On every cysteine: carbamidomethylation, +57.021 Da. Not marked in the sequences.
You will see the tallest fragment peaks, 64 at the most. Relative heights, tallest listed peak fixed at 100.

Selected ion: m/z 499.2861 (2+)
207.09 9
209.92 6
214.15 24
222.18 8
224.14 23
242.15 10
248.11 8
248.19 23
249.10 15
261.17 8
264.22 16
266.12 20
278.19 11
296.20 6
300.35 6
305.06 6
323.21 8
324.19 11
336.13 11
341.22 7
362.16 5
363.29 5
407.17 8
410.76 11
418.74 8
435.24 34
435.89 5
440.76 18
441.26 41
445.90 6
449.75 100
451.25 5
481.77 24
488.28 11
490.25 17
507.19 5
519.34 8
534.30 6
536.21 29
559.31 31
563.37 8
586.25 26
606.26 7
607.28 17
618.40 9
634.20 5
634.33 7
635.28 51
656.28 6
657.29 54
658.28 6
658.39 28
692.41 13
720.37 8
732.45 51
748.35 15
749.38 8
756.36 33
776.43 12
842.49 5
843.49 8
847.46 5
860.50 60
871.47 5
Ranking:
* HQNVQLPR[Label:13C(6)], 0.99
Modifications: a heavy SILAC label on R8; Precursor error: +1.6 ppm; Matched intensity: 21%; Backbone bonds with an ion: 5 of 7; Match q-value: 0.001; Protein: Polypyrimidine tract-binding protein 1 (PTBP1, P26599); Location: 437-444; Taxon: Homo sapiens; Residues whose order the peaks leave open: Q5-L6, P7-R8
Fragment matches:
b2-H2O	248.11
b2-NH3	249.10
y2-NH3	261.17
b2	266.12
y2	278.19
int(VQL)	341.22
b3-H2O	362.16
y4	519.34
y5	618.40
b6	720.37
y6	732.45
y7-NH3	843.49
y7	860.50

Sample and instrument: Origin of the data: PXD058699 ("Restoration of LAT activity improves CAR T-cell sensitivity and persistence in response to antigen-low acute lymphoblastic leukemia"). Source species: Homo sapiens. Conditions of this sample: strain: Jurkat (CD22BBz CAR clone) co-incubated with NALM6; material: cells; time: 15 min co-incubation; extract: phosphopeptides (TiO2 and Fe-NTA enrichment); fraction: high pH fraction 6. Digestion: trypsin. Instrument = Q Exactive HF-X; fragmentation = HCD.